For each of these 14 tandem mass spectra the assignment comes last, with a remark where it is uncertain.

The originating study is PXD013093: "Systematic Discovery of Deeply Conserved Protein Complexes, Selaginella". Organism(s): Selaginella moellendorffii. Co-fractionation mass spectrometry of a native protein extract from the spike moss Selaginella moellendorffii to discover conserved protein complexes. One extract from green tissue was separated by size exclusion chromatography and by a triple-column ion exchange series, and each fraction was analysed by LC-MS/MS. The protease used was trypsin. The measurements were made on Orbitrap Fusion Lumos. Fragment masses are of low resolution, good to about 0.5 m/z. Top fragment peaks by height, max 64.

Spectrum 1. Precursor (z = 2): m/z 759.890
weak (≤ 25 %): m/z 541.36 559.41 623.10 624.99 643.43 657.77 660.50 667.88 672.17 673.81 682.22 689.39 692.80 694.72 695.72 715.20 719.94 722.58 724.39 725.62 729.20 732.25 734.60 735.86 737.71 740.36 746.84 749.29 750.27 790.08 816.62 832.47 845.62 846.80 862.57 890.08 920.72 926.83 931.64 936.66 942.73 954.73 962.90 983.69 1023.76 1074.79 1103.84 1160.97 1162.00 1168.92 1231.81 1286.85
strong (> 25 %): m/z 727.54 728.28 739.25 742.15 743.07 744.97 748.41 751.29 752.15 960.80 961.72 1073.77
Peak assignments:
541.36: b6-H2O
559.41: b6
643.43: y6-NH3
660.50: y6
751.29: parent-H2O++
845.62: y8
846.80: y8 iso1
942.73: y9-H2O
954.73: b10-H2O
960.80: y9
961.72: y9 iso1
1073.77: y10
1074.79: y10 iso1
1160.97: y11
1162.00: y11 iso1
1231.81: y12
Proposed peptide: SAEASLN(deam)GQLEALSK
Match probability: 0.30
Measured neutral mass: 1517.765 Da

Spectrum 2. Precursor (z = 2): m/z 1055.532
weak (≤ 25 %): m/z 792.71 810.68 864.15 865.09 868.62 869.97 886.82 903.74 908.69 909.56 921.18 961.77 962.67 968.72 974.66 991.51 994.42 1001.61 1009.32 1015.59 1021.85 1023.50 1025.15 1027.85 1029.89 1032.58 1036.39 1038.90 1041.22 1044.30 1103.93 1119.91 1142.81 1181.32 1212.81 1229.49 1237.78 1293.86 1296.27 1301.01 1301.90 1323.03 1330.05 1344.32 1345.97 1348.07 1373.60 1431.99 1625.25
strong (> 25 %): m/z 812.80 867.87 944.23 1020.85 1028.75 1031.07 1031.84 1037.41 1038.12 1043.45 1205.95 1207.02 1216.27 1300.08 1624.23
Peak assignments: no assignments
Proposed peptide: unknown
Measured neutral mass: 2109.049 Da

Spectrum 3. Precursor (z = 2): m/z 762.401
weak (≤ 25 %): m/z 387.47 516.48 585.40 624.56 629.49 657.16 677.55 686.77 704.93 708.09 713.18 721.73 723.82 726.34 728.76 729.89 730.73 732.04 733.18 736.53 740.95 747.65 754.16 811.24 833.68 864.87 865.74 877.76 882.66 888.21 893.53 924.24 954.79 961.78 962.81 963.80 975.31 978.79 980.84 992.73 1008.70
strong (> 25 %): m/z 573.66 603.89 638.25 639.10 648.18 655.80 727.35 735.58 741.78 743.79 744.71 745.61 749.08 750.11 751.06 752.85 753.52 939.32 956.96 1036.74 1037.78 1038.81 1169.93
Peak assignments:
387.47: y3
573.66: y5
648.18: y11++
686.77: y6
752.85: parent-H2O++
833.68: y7
961.78: y8
962.81: y8 iso1
1037.78: b9
1038.81: b9 iso1
Proposed peptide: IDFGEQM(ox)LSVVIR with an M+1 precursor
Match probability: 0.98
Intensity explained: 23% | Measured neutral mass: 1522.787 Da (M+1 peak) | Order not shown by the fragments: I1-D2, F3-E5, V11-R13

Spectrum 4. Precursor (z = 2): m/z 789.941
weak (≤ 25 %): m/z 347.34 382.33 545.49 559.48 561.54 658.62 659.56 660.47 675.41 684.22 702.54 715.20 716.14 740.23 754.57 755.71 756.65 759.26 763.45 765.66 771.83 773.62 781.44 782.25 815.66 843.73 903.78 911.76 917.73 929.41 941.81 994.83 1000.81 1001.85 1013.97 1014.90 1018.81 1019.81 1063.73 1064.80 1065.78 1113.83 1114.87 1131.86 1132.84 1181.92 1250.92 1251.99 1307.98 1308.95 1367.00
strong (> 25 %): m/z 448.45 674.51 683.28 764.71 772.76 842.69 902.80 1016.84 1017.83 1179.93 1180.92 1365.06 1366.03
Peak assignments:
347.34: y3
382.33: b5-H2O
448.45: y4
545.49: b6-H2O
561.54: y5
659.56: b7-H2O
660.47: b7-NH3
683.28: y13++
902.80: y8
903.78: y8 iso1
1000.81: b10-H2O
1016.84: y9
1017.83: y9 iso1
1113.83: b11-H2O
1114.87: b11-NH3
1131.86: b11
1132.84: b11 iso1
1179.93: y10
1180.92: y10 iso1
1250.92: y11
1251.99: y11 iso1
1307.98: y12
1308.95: y12 iso1
1365.06: y13
1366.03: y13 iso1
Proposed peptide: TIGGAYNLDLLTTVK
Match probability: 0.99
Intensity explained: 59% | Protein: Uncharacterized protein (SELMODRAFT_156847, D8SN26) | Organism: Selaginella moellendorffii | Measured neutral mass: 1577.867 Da | Cleavage: one end was not made by the enzyme | Order not shown by the fragments: T1-I2, L8-L10, T13-K15

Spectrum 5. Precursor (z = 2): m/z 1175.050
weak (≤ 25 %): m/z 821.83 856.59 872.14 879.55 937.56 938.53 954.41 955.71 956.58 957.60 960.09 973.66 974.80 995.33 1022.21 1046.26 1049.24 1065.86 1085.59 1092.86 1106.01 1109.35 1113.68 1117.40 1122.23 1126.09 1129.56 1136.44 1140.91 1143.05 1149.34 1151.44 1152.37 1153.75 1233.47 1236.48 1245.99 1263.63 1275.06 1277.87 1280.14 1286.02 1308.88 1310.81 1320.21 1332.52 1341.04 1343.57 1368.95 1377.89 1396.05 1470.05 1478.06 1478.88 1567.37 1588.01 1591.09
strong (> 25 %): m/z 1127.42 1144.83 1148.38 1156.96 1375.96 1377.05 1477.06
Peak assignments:
879.55: y8
955.71: b9-H2O
973.66: b9
974.80: b9 iso1
1092.86: y10
1127.42: b11
1375.96: y13
1377.05: y13 iso1
1470.05: b14
1477.06: y14
1478.06: y14 iso1
Proposed peptide: EEESVANLTPGENVSSSISQDR with an M+1 precursor
Match probability: 0.35
Measured neutral mass: 2348.085 Da (M+1 peak)

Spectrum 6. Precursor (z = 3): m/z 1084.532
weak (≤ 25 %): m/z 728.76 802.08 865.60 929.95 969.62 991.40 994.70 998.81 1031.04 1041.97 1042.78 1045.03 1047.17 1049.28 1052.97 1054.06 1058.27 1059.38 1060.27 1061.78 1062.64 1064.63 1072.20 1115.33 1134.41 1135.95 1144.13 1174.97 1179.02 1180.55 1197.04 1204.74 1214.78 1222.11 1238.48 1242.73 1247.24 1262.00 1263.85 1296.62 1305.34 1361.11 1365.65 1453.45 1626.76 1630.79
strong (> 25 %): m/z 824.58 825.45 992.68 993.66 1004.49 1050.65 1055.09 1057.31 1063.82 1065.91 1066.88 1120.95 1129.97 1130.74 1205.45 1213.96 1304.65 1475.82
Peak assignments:
824.58: y8
969.62: y28+++
992.68: y10
1063.82: y11
1064.63: y11 iso1
1120.95: b21-H2O++
1129.97: b21++
1204.74: a11 or b23-H2O++
1213.96: b23++
1263.85: y13
1453.45: y28++
Proposed peptide: KSEEEVKGEESIQGVQTQEAAPAPPEEAPGK with an M+2 precursor
Match probability: 0.85
Intensity explained: 24% | Measured neutral mass: 3250.574 Da (M+2 peak) | Order not shown by the fragments: K1-E3, E4-Q18, E19-A20, P22-A23, P24-K31

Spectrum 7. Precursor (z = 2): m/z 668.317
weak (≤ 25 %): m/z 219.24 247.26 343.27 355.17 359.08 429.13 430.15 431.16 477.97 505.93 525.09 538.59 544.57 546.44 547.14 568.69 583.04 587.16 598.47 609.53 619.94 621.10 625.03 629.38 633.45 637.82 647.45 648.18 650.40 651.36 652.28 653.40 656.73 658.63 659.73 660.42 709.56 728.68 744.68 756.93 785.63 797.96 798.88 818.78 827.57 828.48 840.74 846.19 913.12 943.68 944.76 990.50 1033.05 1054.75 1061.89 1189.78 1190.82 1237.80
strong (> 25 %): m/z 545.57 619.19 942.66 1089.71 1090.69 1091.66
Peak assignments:
219.24: a2
247.26: b2
538.59: y4
545.57: y8++
609.53: y5
619.19: y9++
659.73: parent-H2O++
709.56: b5-H2O
827.57: y6
828.48: y6 iso1
942.66: y7
943.68: y7 iso1
1089.71: y8
1189.78: b9
1190.82: b9 iso1
Proposed peptide: VFFDW(diox)ADYLK
Match probability: 0.90
Intensity explained: 41% | Measured neutral mass: 1334.619 Da | Order not shown by the fragments: D7-L9

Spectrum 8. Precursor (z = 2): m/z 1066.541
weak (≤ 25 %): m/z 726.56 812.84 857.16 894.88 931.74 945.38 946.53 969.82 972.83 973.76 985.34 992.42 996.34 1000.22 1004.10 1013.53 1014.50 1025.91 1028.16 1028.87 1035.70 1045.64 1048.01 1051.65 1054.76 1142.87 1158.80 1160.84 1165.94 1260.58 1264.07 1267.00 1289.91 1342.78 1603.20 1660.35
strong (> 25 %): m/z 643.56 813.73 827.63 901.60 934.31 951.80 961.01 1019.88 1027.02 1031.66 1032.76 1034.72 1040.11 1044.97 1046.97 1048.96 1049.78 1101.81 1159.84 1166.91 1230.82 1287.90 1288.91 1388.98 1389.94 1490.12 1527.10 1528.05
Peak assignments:
643.56: y5
726.56: b7-H2O
813.73: y7
827.63: b8-H2O
973.76: b10
1031.66: y8
1101.81: b11
1142.87: y9-NH3
1159.84: y9
1160.84: y9 iso1
1230.82: y10
1287.90: y11
1288.91: y11 iso1
1388.98: y12
1389.94: y12 iso1
1490.12: b14
1603.20: y14
Proposed peptide: IVM(ox)IGTLTGAQW(diox)GIYDAFK
Match probability: 0.40
Measured neutral mass: 2131.067 Da

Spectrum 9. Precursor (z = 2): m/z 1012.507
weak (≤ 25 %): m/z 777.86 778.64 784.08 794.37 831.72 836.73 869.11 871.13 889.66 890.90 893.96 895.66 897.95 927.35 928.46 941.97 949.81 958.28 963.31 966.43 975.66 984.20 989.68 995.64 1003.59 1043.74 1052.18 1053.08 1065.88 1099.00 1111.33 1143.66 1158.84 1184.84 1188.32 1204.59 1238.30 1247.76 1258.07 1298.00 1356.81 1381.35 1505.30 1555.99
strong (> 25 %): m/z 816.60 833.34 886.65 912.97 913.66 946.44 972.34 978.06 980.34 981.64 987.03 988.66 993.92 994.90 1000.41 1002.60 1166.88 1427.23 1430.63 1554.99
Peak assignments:
833.34: y6
946.44: y7
981.64: b9
1043.74: y8
1158.84: y9
1356.81: y11
1554.99: y13
1555.99: y13 iso1
Proposed peptide: EVIQPTVVDPISFM(ox)SW(diox)K
Match probability: 0.80
Measured neutral mass: 2022.999 Da

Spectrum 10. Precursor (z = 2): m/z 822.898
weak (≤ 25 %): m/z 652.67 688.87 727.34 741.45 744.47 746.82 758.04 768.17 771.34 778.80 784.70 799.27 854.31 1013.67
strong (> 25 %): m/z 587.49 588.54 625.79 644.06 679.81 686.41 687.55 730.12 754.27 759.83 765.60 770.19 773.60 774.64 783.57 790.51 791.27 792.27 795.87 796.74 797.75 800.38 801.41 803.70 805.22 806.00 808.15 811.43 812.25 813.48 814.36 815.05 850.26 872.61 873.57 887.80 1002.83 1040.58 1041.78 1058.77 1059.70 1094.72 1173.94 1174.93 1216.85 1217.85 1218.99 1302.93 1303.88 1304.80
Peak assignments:
587.49: b6 or y5
686.41: y6
730.12: y14++
741.45: b8-H2O
765.60: y15++
773.60: y7
814.36: parent-H2O++
872.61: b9
873.57: b9 iso1
1058.77: y10
1059.70: y10 iso1
1173.94: y11
1174.93: y11 iso1
1302.93: y12
1303.88: y12 iso1
Proposed peptide: DAGVEDGDLSVGQNLR
Match probability: 0.99
Intensity explained: 28% | Protein: Uncharacterized protein (SELMODRAFT_438826, D8QZQ0) | Organism: Selaginella moellendorffii | Measured neutral mass: 1643.781 Da | Cleavage: one end was not made by the enzyme | Order not shown by the fragments: G3-V4, G7-L9, V11-R16

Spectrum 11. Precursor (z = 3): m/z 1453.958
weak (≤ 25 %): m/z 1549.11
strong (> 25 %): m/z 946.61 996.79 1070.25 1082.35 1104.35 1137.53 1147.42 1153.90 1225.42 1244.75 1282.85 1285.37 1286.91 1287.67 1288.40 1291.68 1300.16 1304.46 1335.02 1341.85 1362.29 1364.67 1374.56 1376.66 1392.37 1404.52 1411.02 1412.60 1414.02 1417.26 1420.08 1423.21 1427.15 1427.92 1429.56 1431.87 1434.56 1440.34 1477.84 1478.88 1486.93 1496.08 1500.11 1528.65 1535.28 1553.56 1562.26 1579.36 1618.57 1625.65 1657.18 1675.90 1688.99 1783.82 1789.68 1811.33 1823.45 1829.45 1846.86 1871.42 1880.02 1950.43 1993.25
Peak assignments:
946.61: y8
1291.68: y11
1392.37: b25++
1625.65: y29++
1829.45: b33++
Proposed peptide: FEDETASSELQDEEDKQSISVLSSQVGETEDDEDDNNPK with an M+1 precursor
Match probability: 0.55
Measured neutral mass: 4358.852 Da (M+1 peak)

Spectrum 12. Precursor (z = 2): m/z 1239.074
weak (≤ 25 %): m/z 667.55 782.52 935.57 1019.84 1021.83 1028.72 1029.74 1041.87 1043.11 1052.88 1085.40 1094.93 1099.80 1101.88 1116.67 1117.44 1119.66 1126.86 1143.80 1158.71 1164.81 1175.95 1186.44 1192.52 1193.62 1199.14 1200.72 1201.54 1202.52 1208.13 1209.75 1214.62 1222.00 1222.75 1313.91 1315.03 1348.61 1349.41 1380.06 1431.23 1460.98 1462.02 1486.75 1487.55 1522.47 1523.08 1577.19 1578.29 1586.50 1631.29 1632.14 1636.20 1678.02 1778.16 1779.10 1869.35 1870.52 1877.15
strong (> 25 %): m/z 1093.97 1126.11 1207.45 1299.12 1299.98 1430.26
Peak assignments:
667.55: y5
782.52: y6
1028.72: y8
1029.74: y8 iso1
1116.67: y19-H2O++
1143.80: y9
1164.81: b11
1200.72: y10
1201.54: y10 iso1
1313.91: y11
1315.03: y11 iso1
1460.98: y12
1678.02: b16-H2O
Proposed peptide: AGVPMEVM(diox)GLM(ox)LGDFVDEYTVR
Match probability: 0.20
Lower-ranked matches: AGVPM(ox)EVMGLM(diox)LGDFVDEYTVR (confidence 0.15)
Measured neutral mass: 2476.133 Da

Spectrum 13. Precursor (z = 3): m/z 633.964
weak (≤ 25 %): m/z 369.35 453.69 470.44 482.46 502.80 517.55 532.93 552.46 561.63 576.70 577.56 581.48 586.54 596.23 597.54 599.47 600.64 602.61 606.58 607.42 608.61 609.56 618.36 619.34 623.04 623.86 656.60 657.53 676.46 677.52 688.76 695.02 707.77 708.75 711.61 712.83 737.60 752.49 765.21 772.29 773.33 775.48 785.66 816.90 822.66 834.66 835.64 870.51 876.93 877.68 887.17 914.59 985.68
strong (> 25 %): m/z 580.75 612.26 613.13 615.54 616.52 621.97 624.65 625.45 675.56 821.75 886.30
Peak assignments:
369.35: y3
470.44: y4
586.54: y10++
599.47: b5
821.75: y14++
834.66: b14++
886.30: y15++
Proposed peptide: KELDLEQEEEDATHGR with an M+1 precursor
Match probability: 0.98
Intensity explained: 13% | Measured neutral mass: 1898.870 Da (M+1 peak) | Order not shown by the fragments: L3-L5, Q7-A12, G15-R16

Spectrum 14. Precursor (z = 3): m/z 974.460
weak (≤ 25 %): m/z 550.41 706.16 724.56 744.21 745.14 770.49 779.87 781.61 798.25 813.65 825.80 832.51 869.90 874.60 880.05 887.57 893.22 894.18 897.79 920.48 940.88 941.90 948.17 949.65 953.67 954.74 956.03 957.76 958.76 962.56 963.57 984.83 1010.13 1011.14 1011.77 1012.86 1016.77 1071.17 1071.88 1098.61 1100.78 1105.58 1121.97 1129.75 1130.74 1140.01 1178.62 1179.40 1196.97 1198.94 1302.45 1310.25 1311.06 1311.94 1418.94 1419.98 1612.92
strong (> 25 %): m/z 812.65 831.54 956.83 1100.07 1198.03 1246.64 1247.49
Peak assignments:
706.16: y11++ or b6-H2O
831.54: b16-H2O++ or y22+++
869.90: y14++
920.48: y15++
953.67: b18++
1071.17: y18++
1140.01: y20-H2O++
1198.03: y21++
1311.06: y23++
Proposed peptide: WDEPPVGPFGTAEKPAIIESW(diox)YDER
Match probability: 0.35
Measured neutral mass: 2920.358 Da